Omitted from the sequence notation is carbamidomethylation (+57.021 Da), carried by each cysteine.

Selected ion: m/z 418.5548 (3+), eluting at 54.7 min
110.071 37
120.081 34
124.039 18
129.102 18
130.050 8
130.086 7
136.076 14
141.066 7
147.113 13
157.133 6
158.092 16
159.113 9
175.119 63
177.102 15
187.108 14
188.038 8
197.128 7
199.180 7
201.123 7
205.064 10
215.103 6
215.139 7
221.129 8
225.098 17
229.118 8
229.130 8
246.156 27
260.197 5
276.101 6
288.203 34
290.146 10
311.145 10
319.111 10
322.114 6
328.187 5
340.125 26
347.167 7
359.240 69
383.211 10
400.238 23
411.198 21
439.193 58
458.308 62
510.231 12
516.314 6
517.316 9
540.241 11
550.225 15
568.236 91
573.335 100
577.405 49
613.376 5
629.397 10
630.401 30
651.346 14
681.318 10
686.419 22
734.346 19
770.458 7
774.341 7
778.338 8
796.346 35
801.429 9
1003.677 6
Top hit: HSDVELDVLAR
ID confidence: 99%
Other possibilities: none in contention
Mods: none
Molecular formula: C53H88N16O19
Theoretical neutral mass: 1252.6412 Da
Matched intensity: 60%
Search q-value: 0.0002
Measured neutral mass: 1252.643 Da
Stretches of unproven order: H1-S2
Peak assignments:
110.071 37 immonium H
120.081 34 none
124.039 18 none
129.102 18 none
130.050 8 none
130.086 7 none
136.076 14 none
141.066 7 none
147.113 13 none
157.133 6 none
158.092 16 y1-NH3
159.113 9 none
175.119 63 y1
177.102 15 none
187.108 14 int(DV-CO)
188.038 8 none
197.128 7 none
199.180 7 none
201.123 7 int(VE-CO)
205.064 10 none
215.103 6 int(DV)
215.139 7 none
221.129 8 none
225.098 17 b2
229.118 8 int(VE)
229.130 8 y2-NH3
246.156 27 y2
260.197 5 none
276.101 6 none
288.203 34 none
290.146 10 none
311.145 10 none
319.111 10 none
322.114 6 b3-H2O
328.187 5 int(LDV)
340.125 26 b3
347.167 7 none
359.240 69 y3
383.211 10 none
400.238 23 none
411.198 21 a4
439.193 58 b4
458.308 62 y4
510.231 12 none
516.314 6 none
517.316 9 none
540.241 11 a5
550.225 15 b5-H2O
568.236 91 b5
573.335 100 y5
577.405 49 none
613.376 5 none
629.397 10 none
630.401 30 none
651.346 14 none
681.318 10 b6
686.419 22 y6
734.346 19 none
770.458 7 none
774.341 7 none
778.338 8 b7-H2O
796.346 35 b7
801.429 9 none
1003.677 6 none

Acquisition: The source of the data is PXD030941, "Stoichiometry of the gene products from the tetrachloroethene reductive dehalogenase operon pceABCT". The peptides result from digestion with trypsin. The experiment used Orbitrap Exploris 480 as its mass spectrometer.